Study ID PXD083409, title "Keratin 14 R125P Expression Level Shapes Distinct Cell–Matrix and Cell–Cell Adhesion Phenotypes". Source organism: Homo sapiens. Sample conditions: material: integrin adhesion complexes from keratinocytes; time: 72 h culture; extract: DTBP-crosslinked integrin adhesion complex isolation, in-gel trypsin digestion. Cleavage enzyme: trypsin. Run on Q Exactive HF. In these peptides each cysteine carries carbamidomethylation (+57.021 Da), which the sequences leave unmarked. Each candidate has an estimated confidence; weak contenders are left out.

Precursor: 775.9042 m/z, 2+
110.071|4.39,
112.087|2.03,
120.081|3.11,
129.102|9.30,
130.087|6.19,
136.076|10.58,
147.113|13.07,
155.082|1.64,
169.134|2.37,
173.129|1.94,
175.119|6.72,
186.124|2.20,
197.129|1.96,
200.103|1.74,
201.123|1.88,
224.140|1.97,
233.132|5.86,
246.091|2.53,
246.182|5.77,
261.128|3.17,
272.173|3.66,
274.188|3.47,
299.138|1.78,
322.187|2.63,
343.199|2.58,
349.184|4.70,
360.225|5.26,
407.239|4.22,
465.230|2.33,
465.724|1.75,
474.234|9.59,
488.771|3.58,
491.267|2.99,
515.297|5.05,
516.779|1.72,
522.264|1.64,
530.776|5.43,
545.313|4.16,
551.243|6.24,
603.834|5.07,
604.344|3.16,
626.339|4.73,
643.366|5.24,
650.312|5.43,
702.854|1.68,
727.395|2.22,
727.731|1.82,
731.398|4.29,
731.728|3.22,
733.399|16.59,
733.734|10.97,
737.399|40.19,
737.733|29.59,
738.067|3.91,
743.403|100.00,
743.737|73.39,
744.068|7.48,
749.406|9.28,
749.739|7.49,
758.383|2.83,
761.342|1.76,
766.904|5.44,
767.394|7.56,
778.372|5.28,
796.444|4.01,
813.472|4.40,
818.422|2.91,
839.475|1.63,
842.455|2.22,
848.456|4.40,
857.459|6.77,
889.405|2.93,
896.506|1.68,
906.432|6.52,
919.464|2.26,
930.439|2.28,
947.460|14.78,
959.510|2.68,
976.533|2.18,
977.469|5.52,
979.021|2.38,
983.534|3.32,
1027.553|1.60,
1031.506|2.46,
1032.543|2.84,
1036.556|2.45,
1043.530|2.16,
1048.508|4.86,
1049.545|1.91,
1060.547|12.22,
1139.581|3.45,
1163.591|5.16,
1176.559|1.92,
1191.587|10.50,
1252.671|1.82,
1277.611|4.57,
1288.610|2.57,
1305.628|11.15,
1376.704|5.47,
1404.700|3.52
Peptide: QLREYQELMNVK
Match confidence: almost certain
Alternative assignments: none close
Modifications: none
Chemical formula: C67H111N19O21S
Explained intensity: 27%
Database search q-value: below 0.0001
Protein match: Keratin, type II cytoskeletal 8 (KRT8, P05787)
Location: 370-381
Species: Homo sapiens
Measured neutral mass: 1549.794 Da
Order not shown by the fragments: Q1-Q6
Fragment ions: {"immonium R-NH3": 112.087, "y1-H2O": 129.102, "y1-NH3": 130.087, "immonium Y": 136.076, "y1": 147.113, "b2-H2O": 224.140, "y2": 246.182, "y3-NH3": 343.199, "y3": 360.225, "b7-H2O 2+": 465.230, "b7-NH3 2+": 465.724, "b7 2+": 474.234, "y4": 491.267, "b8-NH3 2+": 522.264, "b8 2+": 530.776, "b11 2+": 702.854, "y6": 733.399, "precursor-H2O 2+": 766.904, "precursor-NH3 2+": 767.394, "b6": 818.422, "a7": 919.464, "b7-NH3": 930.439, "b7": 947.460, "b8": 1060.547, "a9": 1163.591, "b9": 1191.587, "b10-NH3": 1288.610, "b10": 1305.628, "a11": 1376.704, "b11": 1404.700}